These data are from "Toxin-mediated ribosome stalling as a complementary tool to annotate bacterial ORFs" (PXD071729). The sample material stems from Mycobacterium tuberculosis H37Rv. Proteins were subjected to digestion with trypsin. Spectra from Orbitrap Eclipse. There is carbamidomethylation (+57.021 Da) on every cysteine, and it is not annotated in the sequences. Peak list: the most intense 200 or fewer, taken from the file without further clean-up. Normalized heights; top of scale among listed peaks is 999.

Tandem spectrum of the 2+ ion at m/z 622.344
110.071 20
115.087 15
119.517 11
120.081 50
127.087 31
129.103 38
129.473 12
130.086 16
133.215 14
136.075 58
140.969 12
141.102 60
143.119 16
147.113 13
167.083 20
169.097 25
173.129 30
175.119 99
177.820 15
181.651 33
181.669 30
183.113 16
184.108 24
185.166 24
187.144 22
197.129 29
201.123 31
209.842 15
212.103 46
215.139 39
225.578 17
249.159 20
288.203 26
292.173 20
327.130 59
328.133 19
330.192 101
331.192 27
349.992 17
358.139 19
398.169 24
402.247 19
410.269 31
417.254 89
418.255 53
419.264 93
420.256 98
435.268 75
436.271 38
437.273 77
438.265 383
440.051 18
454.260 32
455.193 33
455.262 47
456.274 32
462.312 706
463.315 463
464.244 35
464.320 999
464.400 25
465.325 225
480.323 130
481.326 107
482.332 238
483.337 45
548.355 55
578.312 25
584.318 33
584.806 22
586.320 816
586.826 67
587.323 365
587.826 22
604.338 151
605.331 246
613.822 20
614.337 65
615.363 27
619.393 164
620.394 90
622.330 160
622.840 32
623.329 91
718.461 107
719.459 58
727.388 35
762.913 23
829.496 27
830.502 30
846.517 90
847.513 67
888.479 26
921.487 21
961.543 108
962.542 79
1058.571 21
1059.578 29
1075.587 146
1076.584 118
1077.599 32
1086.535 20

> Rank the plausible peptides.
APNDQVALFLR
ID confidence: 0.99
Also possible: nothing close

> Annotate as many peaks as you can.
120.081 (immonium F), 141.102 (a2), 169.097 (b2), 175.119 (y1), 288.203 (y2), 398.169 (b4), 435.268 (y3), 436.271 (y3 iso1), 548.355 (y4), 578.312 (y10-NH3^2+), 613.822 (p-NH3^2+), 619.393 (y5), 620.394 (y5 iso1), 718.461 (y6), 719.459 (y6 iso1), 829.496 (y7-NH3), 846.517 (y7), 961.543 (y8), 962.542 (y8 iso1), 1058.571 (y9-NH3), 1075.587 (y9), 1076.584 (y9 iso1)

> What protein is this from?
Replicative DNA helicase DnaB (dnaB, P9WMR3), residues 608 to 618.

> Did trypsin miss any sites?
None.

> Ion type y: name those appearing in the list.
y1, y2, y3, y4, y5, y6, y7, y8 and y9.

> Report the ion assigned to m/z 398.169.
mz=398.169; ion=b4; description=the first 4 residues (APND), charge 1+